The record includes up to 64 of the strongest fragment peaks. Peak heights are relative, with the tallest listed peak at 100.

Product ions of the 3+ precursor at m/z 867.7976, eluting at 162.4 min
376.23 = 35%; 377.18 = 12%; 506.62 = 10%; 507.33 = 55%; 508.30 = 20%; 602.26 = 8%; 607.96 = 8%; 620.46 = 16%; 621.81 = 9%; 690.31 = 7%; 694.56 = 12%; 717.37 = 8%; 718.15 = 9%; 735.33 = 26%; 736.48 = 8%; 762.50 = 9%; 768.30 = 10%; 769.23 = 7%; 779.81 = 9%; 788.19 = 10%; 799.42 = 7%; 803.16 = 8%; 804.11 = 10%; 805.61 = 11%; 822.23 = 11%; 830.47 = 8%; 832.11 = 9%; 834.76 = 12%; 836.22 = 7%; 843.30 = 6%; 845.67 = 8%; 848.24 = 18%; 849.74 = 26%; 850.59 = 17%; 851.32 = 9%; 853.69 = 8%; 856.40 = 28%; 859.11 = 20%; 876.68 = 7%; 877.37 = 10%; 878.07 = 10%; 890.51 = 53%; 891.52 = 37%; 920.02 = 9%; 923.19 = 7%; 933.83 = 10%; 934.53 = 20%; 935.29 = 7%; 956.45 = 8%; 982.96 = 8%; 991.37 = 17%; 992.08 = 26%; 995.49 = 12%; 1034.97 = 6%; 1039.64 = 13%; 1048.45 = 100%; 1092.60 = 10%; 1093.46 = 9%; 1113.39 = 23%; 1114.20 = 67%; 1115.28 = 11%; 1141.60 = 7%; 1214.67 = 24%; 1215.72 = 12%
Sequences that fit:
1. [+229.1629]-LQFGSQPQVYNDFLDIMK[+229.1629], probability 99%
Theoretical neutral mass: 2600.3714 Da | Mass error: -0.2 ppm | Backbone bonds with an ion: 9 of 17 | Source protein: Paired amphipathic helix protein Sin3a (SIN3A, Q96ST3) | Species: Homo sapiens | Measured neutral mass: 2600.371 Da
Fragment assignments: 376.23 y1; 377.18 y1 13C; 507.33 y2; 508.30 y2 13C; 602.26 y3-H2O; 607.96 b9++; 620.46 y3; 694.56 y9++; 717.37 y4-H2O; 735.33 y4; 736.48 y4 13C; 762.50 b5; 804.11 b12++; 830.47 y5-H2O; 856.40 y12++; 877.37 b13++; 890.51 b6; 891.52 b6 13C; 933.83 b14++; 991.37 b15++; 995.49 y6; 1048.45 b16++; 1092.60 y7-H2O; 1093.46 y7-H2O 13C; 1214.67 b9; 1215.72 b9 13C

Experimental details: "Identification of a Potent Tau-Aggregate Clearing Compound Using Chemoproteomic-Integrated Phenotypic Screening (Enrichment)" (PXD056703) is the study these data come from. The sample is from Homo sapiens. Chemoproteomic target identification for a tau-aggregate clearing compound: SH-SY5Y cells were treated with photoaffinity/alkyne probe compounds with or without excess competitor compound, and probe-labelled proteins were enriched and quantified by TMT multiplexing. The study aims to find the protein targets (e.g. ER thioredoxin-domain proteins) that mediate tau aggregate clearance. Experimental condition: strain: SH-SY5Y; material: cell lysate; extract: streptavidin enrichment of probe-labelled proteins. Proteins were cut into peptides with trypsin. Measured on Orbitrap Fusion Lumos (CID). MS2 resolution: low (0.5 m/z tolerance).